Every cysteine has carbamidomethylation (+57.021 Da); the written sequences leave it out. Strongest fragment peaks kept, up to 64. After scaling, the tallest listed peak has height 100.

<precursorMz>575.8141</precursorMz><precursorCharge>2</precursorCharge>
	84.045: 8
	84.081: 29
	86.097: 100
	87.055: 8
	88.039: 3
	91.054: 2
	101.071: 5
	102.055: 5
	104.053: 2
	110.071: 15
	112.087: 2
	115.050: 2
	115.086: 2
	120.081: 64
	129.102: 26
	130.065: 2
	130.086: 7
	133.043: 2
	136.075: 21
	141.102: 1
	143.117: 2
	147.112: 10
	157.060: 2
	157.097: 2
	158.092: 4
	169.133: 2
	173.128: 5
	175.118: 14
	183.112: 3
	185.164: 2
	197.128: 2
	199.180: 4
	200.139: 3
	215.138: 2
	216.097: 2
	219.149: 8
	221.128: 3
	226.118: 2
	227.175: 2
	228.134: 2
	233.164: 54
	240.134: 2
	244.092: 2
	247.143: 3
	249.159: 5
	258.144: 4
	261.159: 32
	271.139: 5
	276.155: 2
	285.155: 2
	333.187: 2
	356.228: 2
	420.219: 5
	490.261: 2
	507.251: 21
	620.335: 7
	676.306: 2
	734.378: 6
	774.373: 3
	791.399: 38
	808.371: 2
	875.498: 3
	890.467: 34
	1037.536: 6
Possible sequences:
- IFVGNISSSAR, very strong
Mods: none
Bonds covered: 9 of 10
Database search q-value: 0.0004
Protein's organism: Plasmodium falciparum
Neutral mass: 1149.614 Da
Labelled peaks: 86.097 -> immonium L/I, 87.055 -> immonium N, 112.087 -> immonium R-NH3, 120.081 -> immonium F, 129.102 -> internal-VG-CO, 157.097 -> internal-VG, 158.092 -> y_1-NH3, 175.118 -> y_1, 200.139 -> internal-NI-CO, 219.149 -> internal-FV-CO, 228.134 -> internal-NI, 233.164 -> a_2, 247.143 -> internal-FV, 261.159 -> b_2, 271.139 -> internal-VGN, 285.155 -> internal-GNI, 333.187 -> y_3, 420.219 -> y_4, 507.251 -> y_5, 620.335 -> y_6, 734.378 -> y_7, 774.373 -> y_8-NH3, 791.399 -> y_8, 890.467 -> y_9, 1037.536 -> y_10

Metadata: Derived from Plasmodium falciparum 3D7. Experimental condition: strain: 3D7; genotype: PfMed31 HA-tagged; treatment: bait: PfMed31-HA. Digestion enzyme: trypsin. Which instrument? Q Exactive.